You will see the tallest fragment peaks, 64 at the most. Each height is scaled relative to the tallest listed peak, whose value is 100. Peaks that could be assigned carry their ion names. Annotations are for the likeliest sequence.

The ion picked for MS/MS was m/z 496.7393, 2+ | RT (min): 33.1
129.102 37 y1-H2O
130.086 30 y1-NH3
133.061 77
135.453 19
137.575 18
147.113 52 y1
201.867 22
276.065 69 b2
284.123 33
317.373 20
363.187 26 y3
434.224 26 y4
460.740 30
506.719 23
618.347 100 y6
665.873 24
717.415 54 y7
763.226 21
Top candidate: DC[Carbamidomethyl]VAIATDK
Confidence in the match: 99%
Modifications: carbamidomethylation on C2; Calculated mass: 991.4644 Da; Mass error: -0.4 ppm; Explained intensity: 58%; Bonds covered: 5 of 8; Protein match: Proteasome subunit beta (LOC113493840, A0A7E5VHI9); Position in protein: 18-26; Taxon: Trichoplusia ni; Observed mass: 991.464 Da; Stretches of unproven order: D1-C2, A4-I5, T7-D8

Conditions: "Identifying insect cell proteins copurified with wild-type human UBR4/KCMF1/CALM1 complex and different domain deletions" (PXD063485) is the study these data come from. Sample source (organism): Trichoplusia ni. Sample details: strain: High Five cells; material: purified recombinant human UBR4/KCMF1/CALM1 complex with copurified insect proteins; extract: HisTrap affinity and size-exclusion purification. The digestion used trypsin. Instrument: Orbitrap Exploris 480; fragmentation: HCD.